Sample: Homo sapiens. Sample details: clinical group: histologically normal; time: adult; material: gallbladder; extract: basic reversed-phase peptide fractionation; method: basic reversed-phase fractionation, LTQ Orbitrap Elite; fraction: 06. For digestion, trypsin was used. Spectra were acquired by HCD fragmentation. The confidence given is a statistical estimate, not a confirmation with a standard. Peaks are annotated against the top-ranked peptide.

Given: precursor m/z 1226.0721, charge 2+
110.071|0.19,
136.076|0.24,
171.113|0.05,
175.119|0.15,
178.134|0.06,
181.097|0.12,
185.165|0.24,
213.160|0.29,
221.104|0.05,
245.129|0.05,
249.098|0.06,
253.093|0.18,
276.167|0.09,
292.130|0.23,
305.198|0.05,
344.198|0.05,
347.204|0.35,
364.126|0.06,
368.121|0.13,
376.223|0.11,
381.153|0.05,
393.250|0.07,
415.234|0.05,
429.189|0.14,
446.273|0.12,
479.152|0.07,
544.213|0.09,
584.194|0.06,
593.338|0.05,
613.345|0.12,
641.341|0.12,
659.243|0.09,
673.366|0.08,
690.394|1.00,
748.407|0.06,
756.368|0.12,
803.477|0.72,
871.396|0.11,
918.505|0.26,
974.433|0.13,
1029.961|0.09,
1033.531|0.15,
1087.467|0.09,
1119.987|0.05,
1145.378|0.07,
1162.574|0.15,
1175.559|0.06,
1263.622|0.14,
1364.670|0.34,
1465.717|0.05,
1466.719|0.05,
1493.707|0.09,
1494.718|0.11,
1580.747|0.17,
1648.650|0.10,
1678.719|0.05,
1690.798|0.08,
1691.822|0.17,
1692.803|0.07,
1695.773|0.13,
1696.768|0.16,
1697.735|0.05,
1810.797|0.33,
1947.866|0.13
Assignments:
mz,ion
175.12,y1
276.17,y2
347.20,y3
446.27,y4
593.34,y5
690.39,y6
803.48,y7
918.51,y8
1033.53,y9
1162.57,y10
1263.62,y11
1364.67,y12
1493.71,y13
1580.75,y14
1695.77,y15
1810.80,y16
1947.87,y17
974.43,y17^2+
1119.99,y19^2+
213.16,b2
376.22,b3
641.34,b5
756.37,b6
871.40,b7
1087.47,b9
1648.65,b14
673.37,y6-NH3
185.17,a2
613.35,a5
171.11,int. VA
245.13,int. PF
253.09,int. HD
292.13,int. YQ
344.20,int. PFV
368.12,int. HDD
381.15,int. QHD
415.23,int. PFVA
429.19,int. YQH
544.21,int. YQHD
110.07,imm(H)
136.08,imm(Y)
1494.72,y13 isotope
1696.77,y15 isotope
First choice: LVYQHDDSETTEDDIPFVATR [0.99]
Molecular formula: C106H159N27O40; Calculated mass: 2450.1238 Da; Matched intensity: 84%; Species: Homo sapiens; Measured neutral mass: 2450.130 Da; Order not fixed by the main ion series: L1-V2